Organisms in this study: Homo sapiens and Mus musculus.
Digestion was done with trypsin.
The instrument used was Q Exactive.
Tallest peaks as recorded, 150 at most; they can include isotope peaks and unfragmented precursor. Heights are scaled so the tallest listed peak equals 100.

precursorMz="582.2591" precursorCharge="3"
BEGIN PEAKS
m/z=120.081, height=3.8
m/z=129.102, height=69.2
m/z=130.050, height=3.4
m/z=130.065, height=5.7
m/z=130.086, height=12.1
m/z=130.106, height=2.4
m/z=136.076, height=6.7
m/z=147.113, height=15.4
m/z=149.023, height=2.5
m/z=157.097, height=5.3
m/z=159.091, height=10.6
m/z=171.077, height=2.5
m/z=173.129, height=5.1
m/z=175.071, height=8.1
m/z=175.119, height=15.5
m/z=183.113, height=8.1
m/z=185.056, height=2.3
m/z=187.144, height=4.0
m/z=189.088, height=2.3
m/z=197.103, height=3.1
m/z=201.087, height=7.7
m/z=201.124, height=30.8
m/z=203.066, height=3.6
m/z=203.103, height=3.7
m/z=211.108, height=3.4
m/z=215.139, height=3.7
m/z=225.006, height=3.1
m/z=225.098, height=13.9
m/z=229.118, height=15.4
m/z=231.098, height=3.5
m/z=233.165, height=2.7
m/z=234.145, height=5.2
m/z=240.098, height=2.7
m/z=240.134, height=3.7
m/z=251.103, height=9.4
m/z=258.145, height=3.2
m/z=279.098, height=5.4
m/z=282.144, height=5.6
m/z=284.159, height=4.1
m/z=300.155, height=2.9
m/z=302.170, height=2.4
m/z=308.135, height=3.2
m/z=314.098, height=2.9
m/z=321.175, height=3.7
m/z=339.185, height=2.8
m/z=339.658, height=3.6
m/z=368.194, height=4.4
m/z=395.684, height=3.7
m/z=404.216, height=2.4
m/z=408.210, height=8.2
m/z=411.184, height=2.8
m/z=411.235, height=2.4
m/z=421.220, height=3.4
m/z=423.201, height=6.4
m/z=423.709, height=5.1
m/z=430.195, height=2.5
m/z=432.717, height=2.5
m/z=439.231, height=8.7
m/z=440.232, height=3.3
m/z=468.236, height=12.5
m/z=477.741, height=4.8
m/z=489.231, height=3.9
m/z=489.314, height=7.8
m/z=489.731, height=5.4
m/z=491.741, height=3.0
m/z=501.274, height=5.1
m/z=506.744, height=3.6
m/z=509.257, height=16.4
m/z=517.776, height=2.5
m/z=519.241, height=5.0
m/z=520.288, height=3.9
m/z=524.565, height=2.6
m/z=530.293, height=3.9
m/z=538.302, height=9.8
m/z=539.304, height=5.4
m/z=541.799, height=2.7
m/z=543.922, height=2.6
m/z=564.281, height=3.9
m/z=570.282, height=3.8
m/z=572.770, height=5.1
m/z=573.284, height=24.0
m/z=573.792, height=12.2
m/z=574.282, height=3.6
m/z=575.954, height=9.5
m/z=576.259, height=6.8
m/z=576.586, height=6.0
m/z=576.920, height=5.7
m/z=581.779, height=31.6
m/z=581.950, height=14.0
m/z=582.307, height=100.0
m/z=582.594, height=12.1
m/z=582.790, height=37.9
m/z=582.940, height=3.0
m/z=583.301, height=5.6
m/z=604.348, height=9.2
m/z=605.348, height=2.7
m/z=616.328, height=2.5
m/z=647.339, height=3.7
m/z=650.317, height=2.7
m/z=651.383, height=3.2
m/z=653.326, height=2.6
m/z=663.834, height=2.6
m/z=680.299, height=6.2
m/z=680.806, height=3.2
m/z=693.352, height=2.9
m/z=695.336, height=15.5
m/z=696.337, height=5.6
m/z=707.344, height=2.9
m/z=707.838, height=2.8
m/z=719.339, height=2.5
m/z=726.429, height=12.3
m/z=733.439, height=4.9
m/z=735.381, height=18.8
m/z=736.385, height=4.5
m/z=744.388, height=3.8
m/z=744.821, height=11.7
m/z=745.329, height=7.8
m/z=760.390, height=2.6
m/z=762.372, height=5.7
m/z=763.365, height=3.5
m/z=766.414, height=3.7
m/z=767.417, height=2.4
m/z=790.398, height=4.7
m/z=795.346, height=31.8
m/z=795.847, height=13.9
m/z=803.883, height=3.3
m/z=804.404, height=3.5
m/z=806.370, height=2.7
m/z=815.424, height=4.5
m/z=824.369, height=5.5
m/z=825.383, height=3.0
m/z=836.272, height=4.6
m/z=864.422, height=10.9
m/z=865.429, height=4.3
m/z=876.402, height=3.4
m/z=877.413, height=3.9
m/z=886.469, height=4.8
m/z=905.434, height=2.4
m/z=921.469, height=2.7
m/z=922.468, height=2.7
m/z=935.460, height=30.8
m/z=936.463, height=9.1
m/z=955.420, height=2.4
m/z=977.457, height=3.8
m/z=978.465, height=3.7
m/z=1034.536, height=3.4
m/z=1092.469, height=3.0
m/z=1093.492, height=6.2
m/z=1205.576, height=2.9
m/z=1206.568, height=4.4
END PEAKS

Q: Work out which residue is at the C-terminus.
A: K (lysine).

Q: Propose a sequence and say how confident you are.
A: DSEKKSDMEWTSSSK (99%)

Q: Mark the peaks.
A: y1-H2O 129.102, y1-NH3 130.086, y1 147.113, Imm-W 159.091, a2 175.071, b2-H2O 185.056, b2 203.066, y2 234.145, b3-H2O 314.098, y3 321.175, y6-NH3^2 339.658, b7^2 395.684, y4 408.210, y5 509.257, y14^3 543.922, b5-H2O 570.282, prec-H2O^3 576.259, prec-NH3^3 576.586, prec-NH3^3 iso1 576.920, y6 695.336, y6 iso1 696.337, y12^2 707.344, y7-H2O 806.370, y7 824.369, y8 955.420